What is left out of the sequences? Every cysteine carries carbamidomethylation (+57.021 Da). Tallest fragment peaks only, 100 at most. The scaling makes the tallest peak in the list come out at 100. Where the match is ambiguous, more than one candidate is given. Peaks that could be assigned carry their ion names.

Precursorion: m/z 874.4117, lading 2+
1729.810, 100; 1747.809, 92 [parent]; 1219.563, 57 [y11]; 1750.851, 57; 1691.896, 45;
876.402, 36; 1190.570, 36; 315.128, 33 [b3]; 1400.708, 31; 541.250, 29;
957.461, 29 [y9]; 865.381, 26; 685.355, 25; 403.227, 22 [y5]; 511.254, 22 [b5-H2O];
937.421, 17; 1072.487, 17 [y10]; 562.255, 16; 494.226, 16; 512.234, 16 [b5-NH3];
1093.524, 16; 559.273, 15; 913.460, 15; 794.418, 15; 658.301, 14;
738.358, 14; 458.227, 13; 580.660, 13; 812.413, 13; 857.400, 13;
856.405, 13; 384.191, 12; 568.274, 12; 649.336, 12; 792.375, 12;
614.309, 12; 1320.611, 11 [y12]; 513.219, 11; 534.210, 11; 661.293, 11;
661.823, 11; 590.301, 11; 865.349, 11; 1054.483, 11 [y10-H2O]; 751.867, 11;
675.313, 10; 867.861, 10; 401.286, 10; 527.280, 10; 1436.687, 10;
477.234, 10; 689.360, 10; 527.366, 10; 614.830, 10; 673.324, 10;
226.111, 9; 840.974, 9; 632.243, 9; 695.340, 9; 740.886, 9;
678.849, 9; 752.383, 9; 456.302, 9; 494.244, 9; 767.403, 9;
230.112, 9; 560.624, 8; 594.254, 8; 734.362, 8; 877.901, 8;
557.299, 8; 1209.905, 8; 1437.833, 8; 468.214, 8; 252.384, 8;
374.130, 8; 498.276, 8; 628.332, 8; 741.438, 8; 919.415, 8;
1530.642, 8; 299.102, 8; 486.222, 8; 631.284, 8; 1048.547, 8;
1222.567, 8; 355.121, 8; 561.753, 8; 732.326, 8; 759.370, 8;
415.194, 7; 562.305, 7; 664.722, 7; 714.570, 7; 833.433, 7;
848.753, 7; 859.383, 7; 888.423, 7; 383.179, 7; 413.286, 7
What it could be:
* QADLTFDYDYLGAGAK (confidence 0.90)
Modifications: none; Formula: C79H114N18O27; Precursor error: -0.7 ppm; Explained intensity: 21%; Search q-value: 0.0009; From protein: NADH-quinone oxidoreductase (nuoG, A0A0H3C8S6); Taxon: Caulobacter vibrioides; Measured neutral mass: 1746.809 Da; Termini: one end was not made by the enzyme; Residues the ladder does not order: Q1-D3, Y8-L11, G12-K16

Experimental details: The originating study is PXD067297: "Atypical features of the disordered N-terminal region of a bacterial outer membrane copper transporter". Species: Caulobacter vibrioides NA1000. Recorded for this sample: strain: NA1000; medium: PYE. The proteins underwent trypsin digestion. Tandem mass spectra were obtained on timsTOF Pro.